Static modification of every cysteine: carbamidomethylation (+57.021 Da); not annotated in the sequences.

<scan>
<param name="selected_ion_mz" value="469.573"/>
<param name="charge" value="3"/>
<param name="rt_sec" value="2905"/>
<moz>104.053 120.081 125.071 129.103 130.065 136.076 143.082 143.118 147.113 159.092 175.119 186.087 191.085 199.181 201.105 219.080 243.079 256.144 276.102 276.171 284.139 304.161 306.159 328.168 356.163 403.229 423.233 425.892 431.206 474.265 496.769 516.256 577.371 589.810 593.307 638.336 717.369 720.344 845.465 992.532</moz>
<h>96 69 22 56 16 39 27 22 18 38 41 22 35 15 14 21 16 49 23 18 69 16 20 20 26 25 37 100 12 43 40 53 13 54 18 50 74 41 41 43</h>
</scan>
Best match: MPWFKGWAVER 99%
PTMs: none
Molecular formula: C68H95N17O14S
Intensity explained: 64%
Backbone bonds with an ion: 9 of 10
Protein match: Elongation factor 1-alpha (PSYICH_LOCUS4170, A0A9P0CKU5)
Taxon: Psylliodes chrysocephalus
Assigned peaks: y10 3+ at 425.892; Imm-M at 104.053; y6 at 717.369; int PW at 284.139; Imm-F at 120.081; y9 2+ at 589.810; y10 2+ at 638.336; int PW-CO at 256.144; y8 at 992.532; y4 at 474.265; y7 at 845.465; y1 at 175.119; y8 2+ at 496.769; Imm-W at 159.092; y7 2+ at 423.233; y3 at 403.229; int FK at 276.171; y2 at 304.161; a2 at 201.105; int PWF at 431.206

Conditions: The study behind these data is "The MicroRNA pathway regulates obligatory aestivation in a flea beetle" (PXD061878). Sample organism: Psylliodes chrysocephalus. Sample details: material: whole body, adult females (pool of 4). The sample was digested using trypsin. The fragmentation method was HCD, and the measurements were made on Q Exactive.